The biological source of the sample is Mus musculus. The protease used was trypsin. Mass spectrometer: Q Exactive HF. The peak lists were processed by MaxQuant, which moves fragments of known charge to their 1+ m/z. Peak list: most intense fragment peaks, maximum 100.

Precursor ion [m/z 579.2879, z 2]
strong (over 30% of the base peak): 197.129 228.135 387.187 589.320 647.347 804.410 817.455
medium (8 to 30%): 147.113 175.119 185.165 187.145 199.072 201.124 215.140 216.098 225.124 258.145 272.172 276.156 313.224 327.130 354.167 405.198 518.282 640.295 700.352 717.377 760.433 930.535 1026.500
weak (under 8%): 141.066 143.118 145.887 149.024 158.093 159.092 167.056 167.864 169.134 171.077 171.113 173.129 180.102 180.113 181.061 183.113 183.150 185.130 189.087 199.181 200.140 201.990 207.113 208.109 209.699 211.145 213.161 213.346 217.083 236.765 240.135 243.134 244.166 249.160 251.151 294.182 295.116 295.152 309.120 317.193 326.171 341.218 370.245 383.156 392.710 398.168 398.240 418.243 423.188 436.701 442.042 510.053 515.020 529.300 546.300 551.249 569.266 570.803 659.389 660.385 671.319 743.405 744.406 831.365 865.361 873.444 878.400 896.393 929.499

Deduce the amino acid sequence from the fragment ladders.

The precursor ion (m/z 579.2879, charge 2+) has a neutral mass of 1156.561 Da.

From a start of water plus a proton (19.018), the y ions read from the C-terminal end:
y1 147.113: +128.095 = K
y2 276.156: +129.043 = E
y3 405.198: +129.042 = E
y4 518.282: +113.084 = L/I
y5 589.320: +71.038 = A
y6 717.377: +128.057 = Q
y7 804.410: +87.033 = S
Whole peptide (MH+) minus the last y ion: 353.16 = a gap (residues unknown)

b series, N-terminal residue first, counted from a proton (1.007):
b ion 225.124: +224.117 = a gap (residues unknown)
b ion 354.167: +129.043 = E
b ion 640.295: +286.128 = a gap (residues unknown)

Putting the steps together: {224.117}ESQALEEK. This is not a full sequence. Leu and Ile weigh the same, so both are written L.

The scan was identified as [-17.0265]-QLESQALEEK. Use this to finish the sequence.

[-17.0265]-QL accounts for the 224.117 gap (calc. 224.116).
Total: 1156.561 Da calculated, 1156.561 Da from the precursor.

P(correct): 99%
Peaks accounted for: 147.113: y1 | 185.130: internal AL | 189.087: internal ES-CO | 197.129: a2 | 199.072: internal ES-H2O | 207.113: b2-H2O | 215.140: internal LE-CO | 216.098: internal SQ | 217.083: internal ES | 225.124: b2 | 243.134: internal LE | 258.145: y2-H2O | 276.156: y2 | 326.171: a3 | 354.167: b3 | 387.187: y3-H2O | 405.198: y3 | 423.188: b4-H2O | 518.282: y4 | 551.249: b5-H2O | 589.320: y5 | 640.295: b6 | 700.352: y6-NH3 | 717.377: y6 | 804.410: y7